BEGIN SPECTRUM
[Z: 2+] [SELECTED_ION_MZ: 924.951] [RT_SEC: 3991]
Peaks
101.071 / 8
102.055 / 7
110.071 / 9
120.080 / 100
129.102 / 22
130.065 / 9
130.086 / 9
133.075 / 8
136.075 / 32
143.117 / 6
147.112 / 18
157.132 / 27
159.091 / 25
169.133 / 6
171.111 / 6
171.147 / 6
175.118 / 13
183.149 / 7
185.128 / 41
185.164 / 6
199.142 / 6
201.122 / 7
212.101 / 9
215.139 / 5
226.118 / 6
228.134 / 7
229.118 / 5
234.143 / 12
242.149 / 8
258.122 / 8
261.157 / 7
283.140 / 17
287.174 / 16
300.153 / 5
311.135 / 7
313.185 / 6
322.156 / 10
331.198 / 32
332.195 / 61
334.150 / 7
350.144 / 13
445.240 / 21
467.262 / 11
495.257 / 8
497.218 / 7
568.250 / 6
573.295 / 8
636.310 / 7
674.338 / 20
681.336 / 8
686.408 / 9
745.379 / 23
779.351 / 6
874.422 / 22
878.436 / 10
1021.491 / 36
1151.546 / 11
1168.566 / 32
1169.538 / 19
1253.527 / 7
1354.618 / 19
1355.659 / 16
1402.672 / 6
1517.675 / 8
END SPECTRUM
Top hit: ALFYWFFEATQNPSK
Probability: 0.99
Competing matches: nothing close
Intensity explained: 72%
Bonds covered: 13 of 14
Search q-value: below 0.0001
Measured neutral mass: 1847.887 Da
Annotation: 147.112 -> y1 | 234.143 -> y2 | 331.198 -> y3 | 445.240 -> y4 | 573.295 -> y5 | 674.338 -> y6 | 745.379 -> y7 | 874.422 -> y8 | 1021.491 -> y9 | 1168.566 -> y10 | 1354.618 -> y11 | 185.128 -> b2 | 332.195 -> b3 | 495.257 -> b4 | 681.336 -> b5 | 129.102 -> y1-H2O | 130.086 -> y1-NH3 | 313.185 -> y3-H2O | 1151.546 -> y10-NH3 | 157.132 -> a2 | 467.262 -> a4 | 212.101 -> internal NP | 261.157 -> internal LF | 283.140 -> internal FY-CO | 311.135 -> internal FY | 334.150 -> internal WF | 497.218 -> internal FYW | 101.071 -> imm Q | 102.055 -> imm E | 120.080 -> imm F | 136.075 -> imm Y | 159.091 -> imm W

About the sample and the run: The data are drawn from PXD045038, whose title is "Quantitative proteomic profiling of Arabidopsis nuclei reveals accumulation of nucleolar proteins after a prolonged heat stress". The sample is from Arabidopsis thaliana. Recorded for this sample: strain: Col-0; material: seedling nuclei; time: 15-day-old seedlings; medium: MS medium with 1% sucrose; extract: nuclear protein extract. Protease: trypsin. Measured on Q Exactive Plus.